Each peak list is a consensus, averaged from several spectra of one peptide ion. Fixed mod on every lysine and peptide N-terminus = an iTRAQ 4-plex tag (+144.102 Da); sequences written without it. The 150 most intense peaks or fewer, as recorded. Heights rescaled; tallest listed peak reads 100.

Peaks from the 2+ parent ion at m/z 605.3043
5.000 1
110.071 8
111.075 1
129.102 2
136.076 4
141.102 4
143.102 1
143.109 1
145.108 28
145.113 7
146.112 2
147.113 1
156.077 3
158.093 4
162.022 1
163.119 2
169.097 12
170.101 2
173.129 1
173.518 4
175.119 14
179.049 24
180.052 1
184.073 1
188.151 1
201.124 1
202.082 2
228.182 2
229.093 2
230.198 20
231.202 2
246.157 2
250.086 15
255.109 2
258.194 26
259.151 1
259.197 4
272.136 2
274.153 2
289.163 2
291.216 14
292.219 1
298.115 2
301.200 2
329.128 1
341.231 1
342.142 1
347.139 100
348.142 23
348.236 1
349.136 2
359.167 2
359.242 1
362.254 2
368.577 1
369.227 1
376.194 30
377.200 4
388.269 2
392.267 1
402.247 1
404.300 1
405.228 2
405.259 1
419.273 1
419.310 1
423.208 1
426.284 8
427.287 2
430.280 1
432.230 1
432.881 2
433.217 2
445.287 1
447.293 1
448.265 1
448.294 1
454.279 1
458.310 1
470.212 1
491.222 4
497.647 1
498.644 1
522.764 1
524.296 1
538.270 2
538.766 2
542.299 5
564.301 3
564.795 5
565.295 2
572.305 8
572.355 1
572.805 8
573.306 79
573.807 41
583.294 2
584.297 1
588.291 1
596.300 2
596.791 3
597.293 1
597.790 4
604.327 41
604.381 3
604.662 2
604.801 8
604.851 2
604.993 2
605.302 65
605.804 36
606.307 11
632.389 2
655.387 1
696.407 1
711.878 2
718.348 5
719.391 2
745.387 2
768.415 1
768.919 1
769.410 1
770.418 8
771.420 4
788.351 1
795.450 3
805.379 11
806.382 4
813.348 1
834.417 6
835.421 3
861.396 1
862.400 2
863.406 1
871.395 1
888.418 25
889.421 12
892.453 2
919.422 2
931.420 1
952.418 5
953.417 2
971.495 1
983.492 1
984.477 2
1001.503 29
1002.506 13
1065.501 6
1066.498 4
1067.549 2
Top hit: LM(ox)SNLDSNR
How sure: 99%
Modifications: oxidation on M2
Molecular formula: C45[13C]3H84N15[15N]O18S
Theoretical neutral mass: 1208.5941 Da
Matched intensity: 50%
Residues the ladder does not order: N4-L5
Fragment ions:
cleaved tag 145.11
cleaved tag+i 146.11
y1-NH3 158.09
y1 175.12
a1 230.20
a1+i 231.20
b1 258.19
b1+i 259.20
y2-NH3 272.14
y2 289.16
b2-CH4SO 341.23
y3-NH3 359.17
y3 376.19
y3+i 377.20
b2 405.23
y4 491.22
b4-CH4SO 542.30
parent-CH4SO^2 573.31
parent-CH4SO^2+i 573.81
b4-H2O 588.29
parent-H2O^2 596.30
parent-NH3^2 596.79
parent-NH3^2+i 597.29
parent^2 605.30
parent^2+i 605.80
parent^2+2i 606.31
b5-CH4SO 655.39
y6 718.35
b5 719.39
b6-CH4SO 770.42
b6-CH4SO+i 771.42
y7-NH3 788.35
y7 805.38
y7+i 806.38
b6 834.42
b6+i 835.42
y8-CH4SO 888.42
y8-CH4SO+i 889.42
y8 952.42
y8+i 953.42
b8-CH4SO 971.50

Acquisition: Biological source: Plasmodium falciparum. Fragment ions were generated by HCD.